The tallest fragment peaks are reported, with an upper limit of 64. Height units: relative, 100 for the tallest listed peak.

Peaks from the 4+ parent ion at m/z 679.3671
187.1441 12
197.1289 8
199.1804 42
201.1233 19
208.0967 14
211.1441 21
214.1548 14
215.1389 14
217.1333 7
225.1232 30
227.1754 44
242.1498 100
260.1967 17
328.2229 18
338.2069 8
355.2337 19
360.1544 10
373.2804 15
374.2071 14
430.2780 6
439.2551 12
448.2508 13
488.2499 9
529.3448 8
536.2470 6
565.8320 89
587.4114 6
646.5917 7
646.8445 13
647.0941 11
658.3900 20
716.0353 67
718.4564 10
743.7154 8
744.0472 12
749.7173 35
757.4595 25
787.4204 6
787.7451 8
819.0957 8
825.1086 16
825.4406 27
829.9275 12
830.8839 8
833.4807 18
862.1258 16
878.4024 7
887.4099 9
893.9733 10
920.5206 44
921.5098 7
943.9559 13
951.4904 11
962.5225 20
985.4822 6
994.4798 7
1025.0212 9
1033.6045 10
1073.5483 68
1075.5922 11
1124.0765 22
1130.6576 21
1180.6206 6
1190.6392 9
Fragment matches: y2 +IK 260.1967, y3 +L 373.2804, y3++ 187.1441, y5 +TI 587.4114, y6 +M 718.4564, y7 +D 833.4807, y8 +E 962.5225, y10 +DL 1190.6392, y14++ 829.9275, y15++ +K 893.9733, y16++ +D 951.4904, y17++ +F 1025.0212, y18++ +P 1073.5483, y18+++ 716.0353, y19++ +T 1124.0765, y19+++ 749.7173, y20++ +L 1180.6206, y20+++ 787.4204, y21+++ +L 825.1086, b2 +LQ 242.1498, b3 +L 355.2337, b21+++ 819.0957, b2-NH3 225.1232, b3-NH3 338.2069, a2 214.1548, int(LT-H2O) 197.1289, int(LL-CO) 199.1804, int(LT) 215.1389, int(LL) 227.1754, int(LLT) 328.2229, int(PFD) 360.1544, int(PFDK) 488.2499, y21+++ isotope 825.4406
Assignment: LQLLTPFDKWD[-18.0106]GKDLEDMTILIK
ID confidence: 75%
Also possible: LQLLTPFDKWDGKD[-18.0106]LEDMTILIK, probability 10%
These differ only in where the modification sits.
Taxon: Psylliodes chrysocephalus
Precursor neutral mass: 2713.439 Da

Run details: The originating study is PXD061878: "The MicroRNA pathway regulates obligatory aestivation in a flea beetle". The sample derives from Psylliodes chrysocephalus. Sample conditions: material: whole body, adult females (pool of 4). The enzyme used for digestion was trypsin. Instrument: Q Exactive; fragmentation: HCD.